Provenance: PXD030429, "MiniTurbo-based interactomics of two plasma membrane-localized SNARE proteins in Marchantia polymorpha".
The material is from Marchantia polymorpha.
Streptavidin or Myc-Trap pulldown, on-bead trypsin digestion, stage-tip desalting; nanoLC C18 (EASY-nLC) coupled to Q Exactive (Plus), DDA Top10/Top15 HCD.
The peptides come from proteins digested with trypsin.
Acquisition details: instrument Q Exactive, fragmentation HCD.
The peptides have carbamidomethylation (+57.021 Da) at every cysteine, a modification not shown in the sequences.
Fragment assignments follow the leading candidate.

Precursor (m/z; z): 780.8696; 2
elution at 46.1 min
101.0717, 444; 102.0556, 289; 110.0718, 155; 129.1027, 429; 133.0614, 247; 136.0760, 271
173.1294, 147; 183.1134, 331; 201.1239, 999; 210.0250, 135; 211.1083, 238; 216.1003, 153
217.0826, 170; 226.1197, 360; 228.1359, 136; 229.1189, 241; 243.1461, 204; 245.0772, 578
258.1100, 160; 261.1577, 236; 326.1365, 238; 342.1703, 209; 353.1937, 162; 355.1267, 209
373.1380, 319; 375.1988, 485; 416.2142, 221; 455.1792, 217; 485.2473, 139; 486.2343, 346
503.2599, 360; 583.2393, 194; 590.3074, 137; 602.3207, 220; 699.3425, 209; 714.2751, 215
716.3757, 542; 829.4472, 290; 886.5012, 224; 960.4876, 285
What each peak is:
133.0614: y1 +N
261.1577: y2 +K
375.1988: y3 +N
503.2599: y4 +Q
602.3207: y5 +V
716.3757: y6 +N
829.4472: y7 +I
960.4876: y8 +M
229.1189: b2 +EV
243.1461: y2-18
485.2473: y4-18
486.2343: y4-17
699.3425: y6-17
211.1083: b2-18
326.1365: b3-18
455.1792: b4-18
583.2393: b5-18
714.2751: b6-18
102.0556: a1
201.1239: a2
217.0826: internal-DE-28
228.1359: internal-IN
245.0772: internal-DE
258.1100: internal-EQ
355.1267: internal-DEQ-18
373.1380: internal-DEQ
101.0717: immonium Q
Call: EVDEQMINVQNKN, uncertain or EVDEQMLNVQNKN, uncertain